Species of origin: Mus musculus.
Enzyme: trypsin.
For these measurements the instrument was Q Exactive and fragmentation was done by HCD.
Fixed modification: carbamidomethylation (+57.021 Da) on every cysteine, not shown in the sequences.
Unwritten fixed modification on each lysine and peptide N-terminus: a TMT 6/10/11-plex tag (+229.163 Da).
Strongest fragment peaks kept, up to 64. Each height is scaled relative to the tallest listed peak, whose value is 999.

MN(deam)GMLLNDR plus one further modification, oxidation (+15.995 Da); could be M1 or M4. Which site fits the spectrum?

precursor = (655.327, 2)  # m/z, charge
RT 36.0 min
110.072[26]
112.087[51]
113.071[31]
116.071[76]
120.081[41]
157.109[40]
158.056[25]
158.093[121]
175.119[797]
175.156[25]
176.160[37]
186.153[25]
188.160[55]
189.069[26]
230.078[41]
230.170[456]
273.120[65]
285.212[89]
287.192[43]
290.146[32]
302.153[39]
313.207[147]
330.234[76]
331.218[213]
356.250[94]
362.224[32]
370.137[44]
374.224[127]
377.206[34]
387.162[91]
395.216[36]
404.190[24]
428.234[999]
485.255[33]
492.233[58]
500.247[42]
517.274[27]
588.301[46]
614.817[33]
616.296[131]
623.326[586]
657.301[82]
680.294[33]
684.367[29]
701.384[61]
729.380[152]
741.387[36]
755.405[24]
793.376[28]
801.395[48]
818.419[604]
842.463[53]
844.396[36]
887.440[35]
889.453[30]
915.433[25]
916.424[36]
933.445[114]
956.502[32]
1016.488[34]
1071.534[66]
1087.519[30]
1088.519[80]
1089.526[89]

Evidence: b2 at 492.233, y7 at 818.419 and y8 at 933.445. Fits M1. Does not fit M4. M(ox)N(deam)GMLLNDR, modified at M1.

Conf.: 0.99
Interpreted peaks: 175.119 = y1, 290.146 = y2, 404.190 = y3, 517.274 = y4, 818.419 = y7, 933.445 = y8, 377.206 = b1, 492.233 = b2, 680.294 = b4, 793.376 = b5, 157.109 = y1-H2O, 158.093 = y1-NH3, 273.120 = y2-NH3, 387.162 = y3-NH3, 500.247 = y4-NH3, 801.395 = y7-NH3, 915.433 = y8-H2O, 916.424 = y8-NH3, 428.234 = b2-CH4SO, 485.255 = b3-CH4SO, 616.296 = b4-CH4SO, 729.380 = b5-CH4SO, 842.463 = b6-CH4SO, 956.502 = b7-CH4SO, 1071.534 = b8-CH4SO, 623.326 = prec-CH4SO++, 302.153 = int. GML, 112.087 = immonium R-NH3, 230.170 = cleaved tag